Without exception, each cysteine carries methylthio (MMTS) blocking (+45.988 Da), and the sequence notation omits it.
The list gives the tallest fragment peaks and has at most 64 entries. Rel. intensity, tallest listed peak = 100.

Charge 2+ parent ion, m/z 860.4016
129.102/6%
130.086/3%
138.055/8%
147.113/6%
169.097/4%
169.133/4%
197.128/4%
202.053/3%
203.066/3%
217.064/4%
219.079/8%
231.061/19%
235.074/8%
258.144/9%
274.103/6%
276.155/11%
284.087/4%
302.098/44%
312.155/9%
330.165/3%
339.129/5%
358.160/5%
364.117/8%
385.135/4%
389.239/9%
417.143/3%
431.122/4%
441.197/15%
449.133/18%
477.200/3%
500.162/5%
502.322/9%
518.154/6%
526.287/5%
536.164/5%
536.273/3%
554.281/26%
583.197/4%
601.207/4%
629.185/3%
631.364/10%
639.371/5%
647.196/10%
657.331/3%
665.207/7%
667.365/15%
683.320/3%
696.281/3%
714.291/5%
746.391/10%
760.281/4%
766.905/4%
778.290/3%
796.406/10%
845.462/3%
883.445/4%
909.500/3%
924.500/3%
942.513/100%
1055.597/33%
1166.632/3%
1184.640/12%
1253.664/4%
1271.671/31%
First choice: DDAM(ox)SELPVDELIEK, probability 99%
Chemical formula: C72H118N16O30S
Calculated monoisotopic mass: 1718.7920 Da
Error: -2.0 ppm
Share of listed intensity explained: 87%
Measured neutral mass: 1718.789 Da
Assigned peaks: y(1)-H2O at 129.10, y(1)-NH3 at 130.09, y(1) at 147.11, int(PV-CO) at 169.13, int(PV) at 197.13, a(2) at 203.07, int(M(ox)S-H2O) at 217.06, int(AM(ox)) at 219.08, b(2) at 231.06, int(M(ox)S) at 235.07, y(2)-H2O at 258.14, a(3) at 274.10, y(2) at 276.16, b(3)-H2O at 284.09, b(3) at 302.10, int(PVD) at 312.16, int(SEL) at 330.17, int(DEL) at 358.16, int(M(ox)SE) at 364.12, b(4)-CH4SO at 385.14, y(3) at 389.24, b(4)-H2O at 431.12, int(PVDE) at 441.20, b(4) at 449.13, int(M(ox)SEL) at 477.20, y(4) at 502.32, b(5)-H2O at 518.15, b(5) at 536.16, int(PVDEL) at 554.28, b(6)-CH4SO at 601.21, y(5) at 631.36, b(6)-H2O at 647.20, b(6) at 665.21, int(PVDELI) at 667.37, b(7)-CH4SO at 714.29, y(6) at 746.39, b(7)-H2O at 760.28, b(7) at 778.29, y(7) at 845.46, y(8)-H2O at 924.50, y(8) at 942.51, y(9) at 1055.60, y(10)-H2O at 1166.63, y(10) at 1184.64, y(11)-H2O at 1253.66, y(11) at 1271.67

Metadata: The sample was obtained from Marchantia polymorpha. Proteins were cut into peptides with trypsin. Peptides were fragmented with HCD and the spectra were recorded on Orbitrap Exploris 480.